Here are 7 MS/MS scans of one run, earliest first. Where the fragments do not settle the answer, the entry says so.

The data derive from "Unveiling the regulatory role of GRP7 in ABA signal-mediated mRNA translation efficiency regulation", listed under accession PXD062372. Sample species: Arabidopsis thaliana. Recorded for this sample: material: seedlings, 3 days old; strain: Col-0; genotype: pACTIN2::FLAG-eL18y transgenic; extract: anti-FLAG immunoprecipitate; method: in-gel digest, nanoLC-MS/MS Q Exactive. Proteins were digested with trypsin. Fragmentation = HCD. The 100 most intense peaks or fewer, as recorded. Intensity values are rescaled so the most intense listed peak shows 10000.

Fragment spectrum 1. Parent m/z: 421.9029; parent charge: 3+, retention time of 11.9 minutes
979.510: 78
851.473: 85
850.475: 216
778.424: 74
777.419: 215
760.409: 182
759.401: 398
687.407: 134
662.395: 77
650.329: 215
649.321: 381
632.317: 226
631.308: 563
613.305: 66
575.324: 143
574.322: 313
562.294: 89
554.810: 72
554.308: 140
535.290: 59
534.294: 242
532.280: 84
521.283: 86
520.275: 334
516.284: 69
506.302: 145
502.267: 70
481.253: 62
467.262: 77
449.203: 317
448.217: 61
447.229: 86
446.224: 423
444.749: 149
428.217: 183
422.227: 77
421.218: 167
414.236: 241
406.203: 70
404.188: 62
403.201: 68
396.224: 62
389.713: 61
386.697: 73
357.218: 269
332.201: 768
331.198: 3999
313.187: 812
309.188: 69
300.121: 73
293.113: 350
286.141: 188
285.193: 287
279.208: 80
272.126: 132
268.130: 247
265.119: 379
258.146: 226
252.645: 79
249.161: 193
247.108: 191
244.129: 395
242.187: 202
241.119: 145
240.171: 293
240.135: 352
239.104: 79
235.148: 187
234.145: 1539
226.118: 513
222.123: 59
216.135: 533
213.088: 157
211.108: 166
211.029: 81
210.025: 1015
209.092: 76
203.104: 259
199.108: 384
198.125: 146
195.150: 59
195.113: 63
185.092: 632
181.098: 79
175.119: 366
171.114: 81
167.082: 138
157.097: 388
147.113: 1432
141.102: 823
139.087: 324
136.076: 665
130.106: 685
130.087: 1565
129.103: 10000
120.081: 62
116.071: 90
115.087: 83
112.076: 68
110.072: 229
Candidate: (+57.02)-VKEYLKDPSK - fairly confident
PTMs: carbamidomethylation on the N-terminus
Chemical formula: C57H94N14O18
Precursor mass error: -0.1 ppm
Cleavages seen: 9 of 9
Peak labels:
m/z 147.11: y1
m/z 234.15: y2
m/z 331.20: y3
m/z 446.22: y4
m/z 574.32: y5
m/z 687.41: y6
m/z 850.48: y7
m/z 979.51: y8
m/z 554.31: y9++
m/z 157.10: b1
m/z 285.19: b2
m/z 414.24: b3
m/z 467.26: b7++
m/z 130.09: y1-NH3
m/z 216.14: y2-H2O
m/z 313.19: y3-H2O
m/z 428.22: y4-H2O
m/z 481.25: y8-H2O++
m/z 396.22: b3-H2O
m/z 199.11: b3-NH3++
m/z 129.10: a1
m/z 167.08: int(PS-H2O)
m/z 185.09: int(PS)
m/z 213.09: int(DP)
m/z 240.14: int(KE-H2O)
m/z 242.19: int(LK)
m/z 244.13: int(KD)
m/z 258.15: int(KE)
m/z 265.12: int(EY-CO)
m/z 293.11: int(EY)
m/z 300.12: int(DPS)
m/z 520.28: int(YLKD)
m/z 534.29: int(KEYL)
m/z 136.08: imm(Y)
m/z 130.11: a1 isotope
m/z 235.15: y2 isotope
m/z 332.20: y3 isotope
m/z 447.23: y4 isotope
m/z 521.28: int(YLKD) isotope
m/z 554.81: y9++ isotope
m/z 575.32: y5 isotope
m/z 851.47: y7 isotope

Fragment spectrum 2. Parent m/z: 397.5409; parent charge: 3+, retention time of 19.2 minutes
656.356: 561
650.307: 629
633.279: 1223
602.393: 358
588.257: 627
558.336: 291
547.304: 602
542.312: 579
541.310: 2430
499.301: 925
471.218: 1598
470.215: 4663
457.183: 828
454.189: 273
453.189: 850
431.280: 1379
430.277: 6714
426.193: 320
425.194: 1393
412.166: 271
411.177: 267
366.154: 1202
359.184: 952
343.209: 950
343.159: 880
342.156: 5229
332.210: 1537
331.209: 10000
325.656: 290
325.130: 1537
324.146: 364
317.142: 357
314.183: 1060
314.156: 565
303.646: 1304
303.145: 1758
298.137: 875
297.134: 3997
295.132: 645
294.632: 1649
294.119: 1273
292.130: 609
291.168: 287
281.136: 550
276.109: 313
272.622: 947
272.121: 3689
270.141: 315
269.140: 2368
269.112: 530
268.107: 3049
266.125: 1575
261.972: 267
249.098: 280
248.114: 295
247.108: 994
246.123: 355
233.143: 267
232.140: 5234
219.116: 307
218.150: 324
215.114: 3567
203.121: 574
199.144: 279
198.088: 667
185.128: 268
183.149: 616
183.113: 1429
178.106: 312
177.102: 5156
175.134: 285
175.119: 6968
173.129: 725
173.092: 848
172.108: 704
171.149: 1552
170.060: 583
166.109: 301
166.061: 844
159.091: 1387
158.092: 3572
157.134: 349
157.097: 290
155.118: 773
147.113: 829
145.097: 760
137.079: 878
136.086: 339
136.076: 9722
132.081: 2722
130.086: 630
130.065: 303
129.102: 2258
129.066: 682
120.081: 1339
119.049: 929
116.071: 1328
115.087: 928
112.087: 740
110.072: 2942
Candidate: FH(+57.02)QYQVVGR - doubtful; or (+57.02)-FHQYQVVGR - doubtful
Positional isomers that this scan does not fully resolve.
Peak labels (top candidate):
m/z 175.12: y1
m/z 232.14: y2
m/z 331.21: y3
m/z 166.11: y3++
m/z 430.28: y4
m/z 558.34: y5
m/z 342.16: b2
m/z 470.22: b3
m/z 633.28: b4
m/z 317.14: b4++
m/z 158.09: y1-NH3
m/z 215.11: y2-NH3
m/z 314.18: y3-NH3
m/z 541.31: y5-NH3
m/z 324.15: b2-H2O
m/z 453.19: b3-NH3
m/z 129.10: int(VG-CO)
m/z 157.10: int(VG)
m/z 171.15: int(VV-CO)
m/z 199.14: int(VV)
m/z 292.13: int(QY)
m/z 110.07: imm(H)
m/z 112.09: imm(R-NH3)
m/z 120.08: imm(F)
m/z 136.08: imm(Y)
m/z 137.08: imm(Y) isotope
m/z 233.14: y2 isotope
m/z 332.21: y3 isotope
m/z 343.16: b2 isotope
m/z 431.28: y4 isotope
m/z 454.19: b3-NH3 isotope
m/z 471.22: b3 isotope
m/z 542.31: y5-NH3 isotope

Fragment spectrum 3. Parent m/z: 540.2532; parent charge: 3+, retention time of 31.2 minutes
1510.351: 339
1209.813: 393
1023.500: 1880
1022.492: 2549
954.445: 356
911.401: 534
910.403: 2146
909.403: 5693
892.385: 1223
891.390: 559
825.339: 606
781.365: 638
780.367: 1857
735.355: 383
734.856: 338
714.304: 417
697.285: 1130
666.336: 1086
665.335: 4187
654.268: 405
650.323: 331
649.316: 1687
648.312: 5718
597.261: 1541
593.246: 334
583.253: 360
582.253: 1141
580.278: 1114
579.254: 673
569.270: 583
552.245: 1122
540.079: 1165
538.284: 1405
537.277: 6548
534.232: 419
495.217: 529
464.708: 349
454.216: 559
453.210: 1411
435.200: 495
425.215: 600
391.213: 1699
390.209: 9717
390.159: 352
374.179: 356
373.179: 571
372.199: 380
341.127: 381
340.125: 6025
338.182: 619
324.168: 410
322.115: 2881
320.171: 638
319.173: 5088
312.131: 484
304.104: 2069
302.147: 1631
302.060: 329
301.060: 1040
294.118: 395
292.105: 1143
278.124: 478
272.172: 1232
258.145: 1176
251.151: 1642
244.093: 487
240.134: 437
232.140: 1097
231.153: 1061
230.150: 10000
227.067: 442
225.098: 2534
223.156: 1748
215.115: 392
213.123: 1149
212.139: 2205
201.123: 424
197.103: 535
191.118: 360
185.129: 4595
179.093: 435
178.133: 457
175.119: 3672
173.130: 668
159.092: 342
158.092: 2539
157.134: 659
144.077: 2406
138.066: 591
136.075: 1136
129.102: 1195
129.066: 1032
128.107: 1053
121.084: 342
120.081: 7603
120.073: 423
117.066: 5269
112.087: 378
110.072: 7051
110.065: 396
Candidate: (+57.02)-SLDSHIEDQFASGR - leaning
Peak labels:
m/z 175.12: y1
m/z 232.14: y2
m/z 319.17: y3
m/z 390.21: y4
m/z 537.28: y5
m/z 665.34: y6
m/z 780.37: y7
m/z 909.40: y8
m/z 1022.49: y9
m/z 580.28: y10++
m/z 258.15: b2
m/z 597.26: b5
m/z 158.09: y1-NH3
m/z 215.12: y2-NH3
m/z 302.15: y3-NH3
m/z 372.20: y4-H2O
m/z 648.31: y6-NH3
m/z 324.17: y6-H2O++
m/z 891.39: y8-H2O
m/z 892.39: y8-NH3
m/z 240.13: b2-H2O
m/z 579.25: b5-H2O
m/z 714.30: b13-NH3++
m/z 117.07: a1
m/z 230.15: a2
m/z 569.27: a5
m/z 197.10: int(SH-CO)
m/z 223.16: int(HI-CO)
m/z 225.10: int(SH)
m/z 244.09: int(DQ)
m/z 251.15: int(HI)
m/z 320.17: int(SHI-H2O)
m/z 322.12: int(DSH-H2O)
m/z 338.18: int(SHI)
m/z 340.13: int(DSH)
m/z 453.21: int(LDSH)
m/z 495.22: int(HIED)
m/z 110.07: imm(H)
m/z 112.09: imm(R-NH3)
m/z 120.08: imm(F)
m/z 121.08: imm(F) isotope
m/z 231.15: a2 isotope
m/z 341.13: int(DSH) isotope
m/z 391.21: y4 isotope
m/z 454.22: int(LDSH) isotope
m/z 538.28: y5 isotope
m/z 649.32: y6-NH3 isotope
m/z 650.32: y6-NH3 2nd isotope
m/z 666.34: y6 isotope
m/z 781.37: y7 isotope
m/z 910.40: y8 isotope
m/z 911.40: y8 2nd isotope
m/z 1023.50: y9 isotope

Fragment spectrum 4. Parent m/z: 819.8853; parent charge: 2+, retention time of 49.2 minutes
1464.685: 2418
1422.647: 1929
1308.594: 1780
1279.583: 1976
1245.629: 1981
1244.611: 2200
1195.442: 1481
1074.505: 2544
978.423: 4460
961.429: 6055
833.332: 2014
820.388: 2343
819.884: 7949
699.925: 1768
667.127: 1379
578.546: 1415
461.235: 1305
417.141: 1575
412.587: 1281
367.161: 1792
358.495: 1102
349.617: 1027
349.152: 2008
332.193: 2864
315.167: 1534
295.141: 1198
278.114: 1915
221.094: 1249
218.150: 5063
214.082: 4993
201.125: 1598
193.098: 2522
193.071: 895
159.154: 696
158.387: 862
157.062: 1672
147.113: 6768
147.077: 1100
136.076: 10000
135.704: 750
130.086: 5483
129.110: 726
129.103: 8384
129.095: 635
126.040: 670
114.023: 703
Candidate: SSGYGLIYDTVENAK plus a sodium ion in place of a proton (+21.982 Da), site not determined - fairly confident
Peak labels:
m/z 147.11: y1
m/z 218.15: y2
m/z 332.19: y3
m/z 461.24: y4
m/z 961.43: y8
m/z 1074.51: y9
m/z 1244.61: y11
m/z 1464.69: y13
m/z 978.42: b9
m/z 129.10: y1-H2O
m/z 130.09: y1-NH3
m/z 201.13: y2-NH3
m/z 315.17: y3-NH3
m/z 157.06: b2-H2O
m/z 214.08: b3-H2O
m/z 147.08: a2
m/z 819.88: parent++
m/z 193.10: int(GY-CO)
m/z 221.09: int(GY)
m/z 278.11: int(GYG)
m/z 136.08: imm(Y)
m/z 820.39: parent++ isotope

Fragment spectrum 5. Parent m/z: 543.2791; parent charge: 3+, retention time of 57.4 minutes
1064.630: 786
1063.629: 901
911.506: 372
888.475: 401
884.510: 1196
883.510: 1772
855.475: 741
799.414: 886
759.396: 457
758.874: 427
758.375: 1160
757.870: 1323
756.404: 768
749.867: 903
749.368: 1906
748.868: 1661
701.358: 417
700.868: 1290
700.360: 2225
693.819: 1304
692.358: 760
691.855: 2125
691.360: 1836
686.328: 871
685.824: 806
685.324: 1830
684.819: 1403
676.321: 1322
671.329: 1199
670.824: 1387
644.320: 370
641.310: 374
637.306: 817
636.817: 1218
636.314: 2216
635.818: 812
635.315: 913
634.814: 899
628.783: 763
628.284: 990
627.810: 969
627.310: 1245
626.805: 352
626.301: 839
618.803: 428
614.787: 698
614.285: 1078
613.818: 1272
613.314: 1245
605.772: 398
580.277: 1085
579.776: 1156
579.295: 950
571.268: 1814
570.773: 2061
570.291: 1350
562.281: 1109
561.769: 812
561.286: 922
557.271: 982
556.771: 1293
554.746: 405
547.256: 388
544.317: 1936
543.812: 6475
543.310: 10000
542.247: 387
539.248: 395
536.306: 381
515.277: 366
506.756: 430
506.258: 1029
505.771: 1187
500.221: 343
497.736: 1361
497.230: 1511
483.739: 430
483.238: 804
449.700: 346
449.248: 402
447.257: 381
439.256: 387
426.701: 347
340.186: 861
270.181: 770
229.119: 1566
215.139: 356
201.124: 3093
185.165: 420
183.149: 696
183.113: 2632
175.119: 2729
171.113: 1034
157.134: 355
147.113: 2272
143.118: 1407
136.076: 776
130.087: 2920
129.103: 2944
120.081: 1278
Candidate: LDLEENKIVEFIK, carrying a calcium ion in place of two protons (+37.947 Da) at an undetermined site - fairly confident
Peak labels:
m/z 147.11: y1
m/z 536.31: y4
m/z 579.30: y9++
m/z 700.36: y11++
m/z 757.87: y12++
m/z 229.12: b2
m/z 497.23: b8++
m/z 684.82: b11++
m/z 129.10: y1-H2O
m/z 130.09: y1-NH3
m/z 570.29: y9-H2O++
m/z 634.81: y10-H2O++
m/z 691.36: y11-H2O++
m/z 748.87: y12-H2O++
m/z 201.12: a2
m/z 120.08: imm(F)
m/z 497.74: b8++ isotope
m/z 635.32: y10-H2O++ isotope
m/z 635.82: y10-H2O++ 2nd isotope
m/z 685.32: b11++ isotope
m/z 685.82: b11++ 2nd isotope
m/z 686.33: b11++ 3rd isotope
m/z 700.87: y11++ isotope
m/z 749.37: y12-H2O++ isotope
m/z 749.87: y12-H2O++ 2nd isotope
m/z 758.38: y12++ isotope
m/z 758.87: y12++ 2nd isotope

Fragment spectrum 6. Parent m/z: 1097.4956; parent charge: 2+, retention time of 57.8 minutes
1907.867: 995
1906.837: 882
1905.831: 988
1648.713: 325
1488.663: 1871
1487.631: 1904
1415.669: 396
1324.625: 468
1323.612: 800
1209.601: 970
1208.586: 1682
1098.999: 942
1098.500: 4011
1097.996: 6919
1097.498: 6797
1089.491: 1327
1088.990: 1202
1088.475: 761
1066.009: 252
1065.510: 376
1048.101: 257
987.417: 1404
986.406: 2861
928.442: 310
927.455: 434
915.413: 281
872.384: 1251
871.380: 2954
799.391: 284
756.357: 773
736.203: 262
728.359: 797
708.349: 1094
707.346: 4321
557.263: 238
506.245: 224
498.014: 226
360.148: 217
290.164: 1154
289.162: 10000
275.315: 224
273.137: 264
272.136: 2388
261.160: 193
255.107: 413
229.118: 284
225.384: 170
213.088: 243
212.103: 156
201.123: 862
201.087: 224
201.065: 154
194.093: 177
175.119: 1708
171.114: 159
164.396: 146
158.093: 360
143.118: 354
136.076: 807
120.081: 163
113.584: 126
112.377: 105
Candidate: GILGYTEDDVVSTDFVGDNR, carrying a sodium ion in place of a proton (+21.982 Da) at an undetermined site - tentative
Peak labels:
m/z 175.12: y1
m/z 289.16: y2
m/z 707.35: y6
m/z 1208.59: y11
m/z 1323.61: y12
m/z 171.11: b2
m/z 756.36: b7
m/z 871.38: b8
m/z 986.41: b9
m/z 1905.83: b18
m/z 158.09: y1-NH3
m/z 272.14: y2-NH3
m/z 143.12: a2
m/z 728.36: a7
m/z 1088.99: parent-NH3++
m/z 1097.50: parent++
m/z 120.08: imm(F)
m/z 136.08: imm(Y)
m/z 273.14: y2-NH3 isotope
m/z 290.16: y2 isotope
m/z 708.35: y6 isotope
m/z 872.38: b8 isotope
m/z 987.42: b9 isotope
m/z 1089.49: parent-NH3++ isotope
m/z 1098.00: parent++ isotope
m/z 1098.50: parent++ 2nd isotope
m/z 1099.00: parent++ 3rd isotope
m/z 1324.63: y12 isotope
m/z 1906.84: b18 isotope

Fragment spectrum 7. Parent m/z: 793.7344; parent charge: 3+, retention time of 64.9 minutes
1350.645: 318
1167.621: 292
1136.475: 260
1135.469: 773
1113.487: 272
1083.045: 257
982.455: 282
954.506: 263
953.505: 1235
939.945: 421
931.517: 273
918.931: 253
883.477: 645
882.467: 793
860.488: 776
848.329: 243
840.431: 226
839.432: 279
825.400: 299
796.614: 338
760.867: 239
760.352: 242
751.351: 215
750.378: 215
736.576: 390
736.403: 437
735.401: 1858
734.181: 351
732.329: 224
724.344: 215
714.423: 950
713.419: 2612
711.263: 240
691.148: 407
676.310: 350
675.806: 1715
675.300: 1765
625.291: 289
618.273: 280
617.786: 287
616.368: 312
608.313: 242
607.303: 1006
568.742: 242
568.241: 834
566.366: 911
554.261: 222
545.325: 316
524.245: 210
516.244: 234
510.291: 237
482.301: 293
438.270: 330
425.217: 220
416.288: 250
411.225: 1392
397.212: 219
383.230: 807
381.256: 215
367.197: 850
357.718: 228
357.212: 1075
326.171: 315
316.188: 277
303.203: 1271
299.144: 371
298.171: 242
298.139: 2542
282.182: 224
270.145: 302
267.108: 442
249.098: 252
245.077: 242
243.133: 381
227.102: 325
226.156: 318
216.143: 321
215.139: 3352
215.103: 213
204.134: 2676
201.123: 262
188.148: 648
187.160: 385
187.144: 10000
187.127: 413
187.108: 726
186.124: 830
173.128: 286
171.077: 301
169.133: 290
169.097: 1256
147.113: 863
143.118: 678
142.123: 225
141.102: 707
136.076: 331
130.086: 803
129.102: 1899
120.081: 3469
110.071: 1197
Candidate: TLTSVHEAMLEDVAFPAEIVGK with a sodium ion in place of a proton (+21.982 Da); the site is not settled - fairly confident
Peak labels:
m/z 147.11: y1
m/z 204.13: y2
m/z 303.20: y3
m/z 416.29: y4
m/z 545.33: y5
m/z 616.37: y6
m/z 713.42: y7
m/z 357.21: y7++
m/z 860.49: y8
m/z 931.52: y9
m/z 1167.62: y11
m/z 1083.05: y20++
m/z 215.14: b2
m/z 316.19: b3
m/z 839.43: b8
m/z 675.30: b12++
m/z 760.35: b14++
m/z 982.46: b18++
m/z 129.10: y1-H2O
m/z 130.09: y1-NH3
m/z 186.12: y2-H2O
m/z 187.11: y2-NH3
m/z 298.17: b3-H2O
m/z 750.38: b7-H2O
m/z 751.35: b14-H2O++
m/z 187.14: a2
m/z 141.10: int(PA-CO)
m/z 169.10: int(PA)
m/z 243.13: int(LE)
m/z 249.10: int(HE-H2O)
m/z 267.11: int(HE)
m/z 298.14: int(PAE)
m/z 411.23: int(PAEI)
m/z 425.22: int(TSVH)
m/z 510.29: int(PAEIV)
m/z 110.07: imm(H)
m/z 120.08: imm(F)
m/z 188.15: a2 isotope
m/z 216.14: b2 isotope
m/z 299.14: int(PAE) isotope
m/z 675.81: b12++ isotope
m/z 676.31: b12++ 2nd isotope
m/z 714.42: y7 isotope
m/z 840.43: b8 isotope